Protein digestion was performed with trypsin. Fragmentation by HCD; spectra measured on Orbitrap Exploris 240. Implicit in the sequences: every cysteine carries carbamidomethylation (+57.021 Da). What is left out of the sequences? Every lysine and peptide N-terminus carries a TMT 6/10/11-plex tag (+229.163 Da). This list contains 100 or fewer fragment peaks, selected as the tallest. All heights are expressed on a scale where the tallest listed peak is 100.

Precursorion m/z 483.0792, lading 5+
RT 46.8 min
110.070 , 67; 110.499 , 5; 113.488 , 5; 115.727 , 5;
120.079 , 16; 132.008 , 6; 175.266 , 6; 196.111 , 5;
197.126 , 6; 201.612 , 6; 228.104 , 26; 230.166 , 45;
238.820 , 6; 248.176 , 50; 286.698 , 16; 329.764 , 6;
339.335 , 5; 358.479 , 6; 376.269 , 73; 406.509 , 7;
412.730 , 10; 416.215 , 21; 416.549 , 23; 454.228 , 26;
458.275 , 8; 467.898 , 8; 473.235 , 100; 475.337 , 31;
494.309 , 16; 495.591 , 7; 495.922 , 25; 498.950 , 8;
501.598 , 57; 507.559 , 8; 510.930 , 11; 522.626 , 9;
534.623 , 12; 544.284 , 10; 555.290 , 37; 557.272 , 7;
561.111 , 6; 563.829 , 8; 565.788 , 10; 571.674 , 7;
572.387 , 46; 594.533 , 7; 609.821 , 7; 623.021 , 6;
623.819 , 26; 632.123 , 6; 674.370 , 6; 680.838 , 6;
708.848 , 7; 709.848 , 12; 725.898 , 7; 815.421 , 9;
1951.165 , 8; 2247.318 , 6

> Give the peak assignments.
b10^3 473.235; y1 376.269; H immonium 110.070; y3 572.387; intact tag 230.166; b7^2 555.290; y2 475.337; b8^2 623.819; b9^3 454.228; b8^3+i 416.549; b8^3 416.215; y3^2 286.698; b11^3 510.930; b12^2 815.421; internal VP 197.126; b9^2 680.838

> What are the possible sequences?
RTQHELDHNGLVPLPVK [high]

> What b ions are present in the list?
b7, b8, b9, b10, b11 and b12.